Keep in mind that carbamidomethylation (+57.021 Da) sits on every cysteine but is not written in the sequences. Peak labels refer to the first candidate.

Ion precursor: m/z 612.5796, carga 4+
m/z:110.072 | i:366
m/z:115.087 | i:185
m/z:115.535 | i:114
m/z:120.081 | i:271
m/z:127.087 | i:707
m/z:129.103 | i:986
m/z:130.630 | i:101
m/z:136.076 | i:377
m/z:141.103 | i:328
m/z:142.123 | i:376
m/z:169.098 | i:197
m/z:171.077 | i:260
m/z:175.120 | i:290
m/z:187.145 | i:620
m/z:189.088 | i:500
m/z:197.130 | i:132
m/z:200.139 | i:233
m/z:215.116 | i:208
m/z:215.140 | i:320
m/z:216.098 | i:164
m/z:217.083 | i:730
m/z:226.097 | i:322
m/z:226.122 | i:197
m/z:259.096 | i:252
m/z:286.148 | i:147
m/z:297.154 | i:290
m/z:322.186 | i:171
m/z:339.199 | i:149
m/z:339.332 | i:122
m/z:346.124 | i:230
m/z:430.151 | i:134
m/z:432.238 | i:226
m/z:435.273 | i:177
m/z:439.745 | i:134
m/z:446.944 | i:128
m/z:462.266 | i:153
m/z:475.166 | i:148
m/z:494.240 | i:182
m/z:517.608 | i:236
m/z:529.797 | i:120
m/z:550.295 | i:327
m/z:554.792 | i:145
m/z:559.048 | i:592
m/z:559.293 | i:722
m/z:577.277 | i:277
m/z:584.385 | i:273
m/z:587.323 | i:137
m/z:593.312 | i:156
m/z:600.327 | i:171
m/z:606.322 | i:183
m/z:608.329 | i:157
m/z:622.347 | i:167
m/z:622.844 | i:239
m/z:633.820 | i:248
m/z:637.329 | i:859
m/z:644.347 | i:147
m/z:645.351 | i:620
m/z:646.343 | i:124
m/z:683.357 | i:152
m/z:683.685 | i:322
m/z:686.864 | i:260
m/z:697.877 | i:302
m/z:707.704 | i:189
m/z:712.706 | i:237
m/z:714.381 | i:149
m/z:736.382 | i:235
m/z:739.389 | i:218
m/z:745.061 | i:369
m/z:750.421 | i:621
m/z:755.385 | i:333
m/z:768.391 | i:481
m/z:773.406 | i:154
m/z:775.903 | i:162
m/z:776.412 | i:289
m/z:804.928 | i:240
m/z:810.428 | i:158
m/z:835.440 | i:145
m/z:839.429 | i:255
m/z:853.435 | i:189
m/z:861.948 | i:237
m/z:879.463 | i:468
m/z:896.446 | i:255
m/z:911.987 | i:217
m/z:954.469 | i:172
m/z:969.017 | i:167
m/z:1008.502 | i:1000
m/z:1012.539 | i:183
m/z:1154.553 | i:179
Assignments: y_1 175.120, y_3 432.238, y_5 645.351, y_7 839.429, y_10++ 577.277, y_11++ 633.820, y_12++ 697.877, y_13++ 755.385, y_16++ 911.987, y_16+++ 608.329, y_17++ 969.017, y_17+++ 646.343, y_19+++ 712.706, y_20+++ 745.061, y_20++++ 559.048, b_2 215.140, b_15++ 804.928, b_2-H2O 197.130, a_2 187.145, immonium H 110.072
ID: LTPAQNTLVDKLAENGHNVWAR
Probability correct: 99%
Not ruled out: none in contention
Mods: none | Formula: C107H171N33O33 | Monoisotopic mass: 2446.2717 Da | Bond coverage: 12 of 21

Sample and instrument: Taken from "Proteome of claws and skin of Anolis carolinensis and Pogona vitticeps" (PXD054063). Species listed for the study: Anolis carolinensis and Pogona vitticeps. Tissue lysed in urea/thiourea/CHAPSO/DTT at 70 °C, homogenized, reduced, alkylated, SP3 bead cleanup, trypsin/LysC digestion, SPE; nano-LC Ultimate 3000 with Orbitrap Exploris 480 and FAIMS. Sample conditions: material: back skin. For digestion, trypsin was used. Mass spectrometer: Orbitrap Exploris 480. Fragmentation method: HCD.